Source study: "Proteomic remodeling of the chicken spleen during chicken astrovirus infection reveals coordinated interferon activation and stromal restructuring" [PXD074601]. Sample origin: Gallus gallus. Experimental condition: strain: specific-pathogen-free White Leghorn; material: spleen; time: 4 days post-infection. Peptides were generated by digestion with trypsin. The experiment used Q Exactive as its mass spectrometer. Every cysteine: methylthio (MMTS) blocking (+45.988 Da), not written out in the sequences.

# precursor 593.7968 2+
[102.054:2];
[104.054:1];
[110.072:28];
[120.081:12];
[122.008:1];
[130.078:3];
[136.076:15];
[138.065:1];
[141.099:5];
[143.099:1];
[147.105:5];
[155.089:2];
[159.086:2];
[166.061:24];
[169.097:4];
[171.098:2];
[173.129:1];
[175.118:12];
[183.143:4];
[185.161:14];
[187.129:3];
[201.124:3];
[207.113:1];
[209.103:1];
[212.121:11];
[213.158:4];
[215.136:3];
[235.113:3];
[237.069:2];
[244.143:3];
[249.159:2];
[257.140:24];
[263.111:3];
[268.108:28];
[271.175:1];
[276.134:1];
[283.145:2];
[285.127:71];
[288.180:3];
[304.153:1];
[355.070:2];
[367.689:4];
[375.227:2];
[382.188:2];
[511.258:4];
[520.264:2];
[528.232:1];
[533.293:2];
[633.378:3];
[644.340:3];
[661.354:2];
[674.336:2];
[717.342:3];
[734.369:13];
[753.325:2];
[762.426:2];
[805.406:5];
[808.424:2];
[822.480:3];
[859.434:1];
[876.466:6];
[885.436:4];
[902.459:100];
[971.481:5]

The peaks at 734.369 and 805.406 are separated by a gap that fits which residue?
That is a gap of 71.037, so it matches alanine (A) (residue mass 71.037).

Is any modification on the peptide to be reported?
None to report.

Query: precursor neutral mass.
By the relation M = (m/z − 1.00728) × 2, M is 1185.579 Da.

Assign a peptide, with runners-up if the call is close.
FHPAPLCSLR
Match confidence: almost certain, 99%

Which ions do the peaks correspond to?
110.07 -> imm(H); 120.08 -> imm(F); 169.10 -> int(PA); 173.13 -> int(SL-CO); 175.12 -> y1; 201.12 -> int(SL); 257.14 -> a2; 271.18 -> y2-NH3; 367.69 -> y6++; 382.19 -> b3; 511.26 -> y9-H2O++; 520.26 -> y9++; 528.23 -> int(PAPLC); 717.34 -> y6-NH3; 734.37 -> y6; 805.41 -> y7; 885.44 -> y8-NH3; 902.46 -> y8

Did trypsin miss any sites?
No site was missed.

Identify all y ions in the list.
y1, y6, y7, y8 and y9.

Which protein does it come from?
Sugar phosphate phosphatase (CCDC170, A0A8V0XT60), residues 391 to 400.

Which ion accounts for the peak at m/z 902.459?
m/z 902.459: y8, the last 8 residues (PAPLCSLR), charge 1+.